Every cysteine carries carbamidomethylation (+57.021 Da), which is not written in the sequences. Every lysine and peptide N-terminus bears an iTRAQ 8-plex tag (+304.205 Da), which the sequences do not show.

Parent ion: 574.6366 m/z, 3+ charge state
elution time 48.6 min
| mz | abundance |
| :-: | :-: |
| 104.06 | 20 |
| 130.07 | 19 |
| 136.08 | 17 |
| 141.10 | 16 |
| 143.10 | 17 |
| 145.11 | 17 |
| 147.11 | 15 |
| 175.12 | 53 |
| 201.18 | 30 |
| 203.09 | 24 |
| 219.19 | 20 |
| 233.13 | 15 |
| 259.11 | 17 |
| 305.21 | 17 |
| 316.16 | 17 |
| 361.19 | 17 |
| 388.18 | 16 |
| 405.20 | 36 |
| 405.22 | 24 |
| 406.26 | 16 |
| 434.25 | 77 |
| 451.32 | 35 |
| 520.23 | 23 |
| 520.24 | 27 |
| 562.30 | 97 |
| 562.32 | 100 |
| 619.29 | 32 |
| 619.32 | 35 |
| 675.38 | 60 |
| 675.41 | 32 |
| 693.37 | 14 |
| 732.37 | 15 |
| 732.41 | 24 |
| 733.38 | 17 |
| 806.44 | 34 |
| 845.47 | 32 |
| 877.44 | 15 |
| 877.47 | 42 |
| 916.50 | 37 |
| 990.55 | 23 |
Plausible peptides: {"EQIMALLVDTER": "99%"}
Modified residues: only the fixed ones
Molecular formula: C67[13C]7H128N19[15N]O24S
Calculated mass: 1720.9336 Da
Error: -26.5 ppm
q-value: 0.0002
Protein: AMP-activated protein kinase glycogen-binding domain-containing protein (Ahy_B03g063002, A0A444ZWF1)
Residues: 110-121
Protein's organism: Arachis hypogaea
Neutral mass: 1720.888 Da
Residues the ladder does not order: L7-V8, T10-E11
Fragment assignments:
- 104.06: immonium M
- 175.12: y1
- 203.09: internal MA
- 388.18: y3-NH3
- 405.20: y3
- 406.26: a1
- 434.25: b1
- 520.24: y4
- 562.32: b2
- 675.41: b3
- 806.44: b4
- 845.47: y7
- 877.47: b5
- 916.50: y8
- 990.55: b6

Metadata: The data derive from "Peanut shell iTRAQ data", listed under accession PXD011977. Sampled organism(s): Arachis hypogaea. The peptides result from digestion with trypsin. The instrument used was TripleTOF 5600.